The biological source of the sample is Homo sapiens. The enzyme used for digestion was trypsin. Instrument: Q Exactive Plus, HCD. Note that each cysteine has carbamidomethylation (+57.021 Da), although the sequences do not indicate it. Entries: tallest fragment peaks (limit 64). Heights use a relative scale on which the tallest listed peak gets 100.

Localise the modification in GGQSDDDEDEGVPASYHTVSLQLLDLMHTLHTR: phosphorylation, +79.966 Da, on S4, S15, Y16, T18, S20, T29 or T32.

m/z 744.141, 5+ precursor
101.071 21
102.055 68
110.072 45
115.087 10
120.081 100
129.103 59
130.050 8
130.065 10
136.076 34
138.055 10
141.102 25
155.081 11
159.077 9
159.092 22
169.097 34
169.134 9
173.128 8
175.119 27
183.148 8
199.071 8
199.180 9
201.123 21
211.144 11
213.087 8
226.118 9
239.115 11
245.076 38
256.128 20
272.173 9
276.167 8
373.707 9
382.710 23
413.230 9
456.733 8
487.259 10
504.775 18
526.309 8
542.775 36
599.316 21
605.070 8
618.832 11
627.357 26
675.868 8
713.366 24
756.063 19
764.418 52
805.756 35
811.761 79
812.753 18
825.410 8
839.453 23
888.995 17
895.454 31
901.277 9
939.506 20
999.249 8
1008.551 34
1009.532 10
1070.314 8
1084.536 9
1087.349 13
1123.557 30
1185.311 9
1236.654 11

The site turns out to be S4: GGQS[Phospho]DDDEDEGVPASYHTVSLQLLDLMHTLHTR. Agreement with y21³⁺ at 811.761, b9 at 999.249 and b11 at 1185.311 is found for S4 but not for S15. What is seen for y21³⁺ at 811.761, b9 at 999.249 and b11 at 1185.311 fits S4 and does not fit Y16. S4 fits y21³⁺ at 811.761, y16²⁺ at 939.506 and b11 at 1185.311; the alternative, T18, fails to.

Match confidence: strong
Other possibilities: GGQSDDDEDEGVPAS[Phospho]YHTVSLQLLDLMHTLHTR - very weak
Peak identities (best match):
811.761 y21³⁺
102.055 immonium E
764.418 y6
110.072 immonium H
245.076 internal-DE
169.097 internal-PA
1008.551 y8
136.076 immonium Y
895.454 y7
1123.557 y9
175.119 y1
627.357 y5
141.102 internal-PA-CO
839.453 y14²⁺
382.710 y6²⁺
201.123 internal-TV
101.071 immonium Q
939.506 y16²⁺
256.128 internal-PAS
504.775 y8²⁺
888.995 y15²⁺
1087.349 b11-H3PO4
618.832 y10²⁺
239.115 internal-HT
1236.654 y10
1185.311 b11
373.707 y6-H2O²⁺
159.077 internal-AS
901.277 b9-H3PO4
413.230 y3
526.309 y4
999.249 b9
276.167 y2
173.128 internal-TV-CO